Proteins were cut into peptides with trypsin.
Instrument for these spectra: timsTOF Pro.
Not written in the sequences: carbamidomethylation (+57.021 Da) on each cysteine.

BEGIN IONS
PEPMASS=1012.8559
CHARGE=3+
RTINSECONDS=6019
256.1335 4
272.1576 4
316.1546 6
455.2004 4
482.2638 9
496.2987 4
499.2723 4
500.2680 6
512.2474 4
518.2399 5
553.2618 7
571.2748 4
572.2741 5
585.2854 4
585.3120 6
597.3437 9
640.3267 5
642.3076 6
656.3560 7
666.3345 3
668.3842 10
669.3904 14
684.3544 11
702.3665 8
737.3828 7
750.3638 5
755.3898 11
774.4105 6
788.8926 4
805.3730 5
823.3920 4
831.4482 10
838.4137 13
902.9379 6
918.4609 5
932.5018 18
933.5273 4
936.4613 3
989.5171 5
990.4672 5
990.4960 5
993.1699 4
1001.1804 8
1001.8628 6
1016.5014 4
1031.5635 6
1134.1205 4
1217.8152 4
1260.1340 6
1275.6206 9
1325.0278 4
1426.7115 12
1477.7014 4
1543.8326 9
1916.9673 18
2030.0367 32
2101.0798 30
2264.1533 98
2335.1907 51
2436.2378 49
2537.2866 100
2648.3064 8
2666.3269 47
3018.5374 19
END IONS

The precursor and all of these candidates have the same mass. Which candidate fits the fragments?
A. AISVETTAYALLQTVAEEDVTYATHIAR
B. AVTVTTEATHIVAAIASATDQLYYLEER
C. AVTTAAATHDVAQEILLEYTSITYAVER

The answer is A. How many b and y ions match? 21 for A, 5 for B and 2 for C.

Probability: 99%
Assignments: y4 (496.2987); y5 (597.3437); y6 (668.3842); y7 (831.4482); y8 (932.5018); y9 (1031.5635); y11 (1275.6206); y15^2+ (838.4137); y17 (1916.9673); y18 (2030.0367); y19 (2101.0798); y20 (2264.1533); y21 (2335.1907); y22 (2436.2378); y23 (2537.2866); y24 (2666.3269); y26^2+ (1426.7115); b3 (272.1576); b5 (500.2680); b7 (702.3665); b9 (936.4613); y23-H2O^2+ (1260.1340); y24-H2O (2648.3064); b5-H2O (482.2638); b7-H2O (684.3544); b8-H2O (755.3898); b9-H2O (918.4609); b15-H2O (1543.8326)